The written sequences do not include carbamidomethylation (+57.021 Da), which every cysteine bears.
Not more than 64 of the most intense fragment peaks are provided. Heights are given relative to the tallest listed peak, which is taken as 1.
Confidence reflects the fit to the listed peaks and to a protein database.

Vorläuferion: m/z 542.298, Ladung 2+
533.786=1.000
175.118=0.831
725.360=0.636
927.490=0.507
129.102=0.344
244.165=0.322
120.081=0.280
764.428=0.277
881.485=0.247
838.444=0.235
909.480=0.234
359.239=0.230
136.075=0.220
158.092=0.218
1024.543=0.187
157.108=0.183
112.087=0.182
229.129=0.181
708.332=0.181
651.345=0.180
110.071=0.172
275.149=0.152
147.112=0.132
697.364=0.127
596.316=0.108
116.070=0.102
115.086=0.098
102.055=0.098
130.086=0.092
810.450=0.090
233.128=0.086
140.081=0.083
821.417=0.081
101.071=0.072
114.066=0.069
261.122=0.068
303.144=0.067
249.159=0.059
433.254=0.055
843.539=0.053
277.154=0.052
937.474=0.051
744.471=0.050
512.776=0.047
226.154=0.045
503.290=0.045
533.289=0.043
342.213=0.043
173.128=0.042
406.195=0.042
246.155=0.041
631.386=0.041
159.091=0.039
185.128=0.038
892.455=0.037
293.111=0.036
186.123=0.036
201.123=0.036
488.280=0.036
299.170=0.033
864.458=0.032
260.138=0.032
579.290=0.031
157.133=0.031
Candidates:
- RYIYEIAR (very high)
Mods: none; Explained intensity: 70%; Bonds covered: 7 of 7; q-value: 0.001; Residues whose order the peaks leave open: none
Fragment matches:
533.786=1.000 <parent-NH3²⁺>
175.118=0.831 <y1>
725.360=0.636 <b5>
927.490=0.507 <y7>
129.102=0.344 <?>
244.165=0.322 <?>
120.081=0.280 <?>
764.428=0.277 <y6>
881.485=0.247 <a7>
838.444=0.235 <b6>
909.480=0.234 <b7>
359.239=0.230 <y3>
136.075=0.220 <Imm-Y>
158.092=0.218 <y1-NH3>
1024.543=0.187 <?>
157.108=0.183 <y1-H2O>
112.087=0.182 <Imm-R-NH3>
229.129=0.181 <y2-NH3>
708.332=0.181 <b5-NH3>
651.345=0.180 <y5>
110.071=0.172 <?>
275.149=0.152 <?>
147.112=0.132 <?>
697.364=0.127 <a5>
596.316=0.108 <b4>
116.070=0.102 <?>
115.086=0.098 <?>
102.055=0.098 <Imm-E>
130.086=0.092 <?>
810.450=0.090 <a6>
233.128=0.086 <?>
140.081=0.083 <?>
821.417=0.081 <b6-NH3>
101.071=0.072 <?>
114.066=0.069 <?>
261.122=0.068 <?>
303.144=0.067 <b2-NH3>
249.159=0.059 <internal YI-CO>
433.254=0.055 <b3>
843.539=0.053 <?>
277.154=0.052 <internal YI>
937.474=0.051 <?>
744.471=0.050 <?>
512.776=0.047 <?>
226.154=0.045 <?>
503.290=0.045 <?>
533.289=0.043 <parent-H2O²⁺>
342.213=0.043 <y3-NH3>
173.128=0.042 <?>
406.195=0.042 <internal IYE>
246.155=0.041 <y2>
631.386=0.041 <?>
159.091=0.039 <?>
185.128=0.038 <internal IA>
892.455=0.037 <b7-NH3>
293.111=0.036 <internal YE>
186.123=0.036 <?>
201.123=0.036 <?>
488.280=0.036 <y4>
299.170=0.033 <?>
864.458=0.032 <?>
260.138=0.032 <?>
579.290=0.031 <b4-NH3>
157.133=0.031 <internal IA-CO>

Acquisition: The digest was prepared with trypsin. MS instrument: Q Exactive HF-X.